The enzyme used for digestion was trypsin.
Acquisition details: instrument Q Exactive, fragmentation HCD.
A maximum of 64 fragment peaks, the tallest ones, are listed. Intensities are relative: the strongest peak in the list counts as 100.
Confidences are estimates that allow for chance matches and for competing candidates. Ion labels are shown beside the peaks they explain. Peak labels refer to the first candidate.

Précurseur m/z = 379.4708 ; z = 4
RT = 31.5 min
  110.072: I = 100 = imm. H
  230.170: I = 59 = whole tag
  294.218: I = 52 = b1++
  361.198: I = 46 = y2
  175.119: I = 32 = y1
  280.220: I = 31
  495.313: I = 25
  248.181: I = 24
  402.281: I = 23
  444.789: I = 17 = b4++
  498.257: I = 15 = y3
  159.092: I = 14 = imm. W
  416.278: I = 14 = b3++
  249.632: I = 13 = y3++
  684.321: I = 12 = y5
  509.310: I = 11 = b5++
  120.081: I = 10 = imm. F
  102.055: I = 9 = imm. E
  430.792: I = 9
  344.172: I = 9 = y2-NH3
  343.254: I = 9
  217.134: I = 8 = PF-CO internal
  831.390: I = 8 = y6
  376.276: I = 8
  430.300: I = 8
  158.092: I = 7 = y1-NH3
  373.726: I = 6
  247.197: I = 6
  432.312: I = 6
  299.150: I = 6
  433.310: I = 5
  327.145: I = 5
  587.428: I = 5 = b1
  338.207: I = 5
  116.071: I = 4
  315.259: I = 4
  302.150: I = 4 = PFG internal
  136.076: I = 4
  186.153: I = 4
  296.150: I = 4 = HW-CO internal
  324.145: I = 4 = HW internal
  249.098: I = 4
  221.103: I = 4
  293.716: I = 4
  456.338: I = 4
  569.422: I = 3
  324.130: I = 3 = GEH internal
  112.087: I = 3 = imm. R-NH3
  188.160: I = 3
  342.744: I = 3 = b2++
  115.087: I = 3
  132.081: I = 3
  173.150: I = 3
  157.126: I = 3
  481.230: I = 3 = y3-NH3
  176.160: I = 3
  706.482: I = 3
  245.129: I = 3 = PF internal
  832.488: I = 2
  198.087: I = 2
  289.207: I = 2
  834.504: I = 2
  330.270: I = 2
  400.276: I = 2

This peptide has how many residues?
Residues: 8.

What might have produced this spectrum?
[TMT6plex]-K[TMT6plex]PFGEHWR
Match confidence: 99%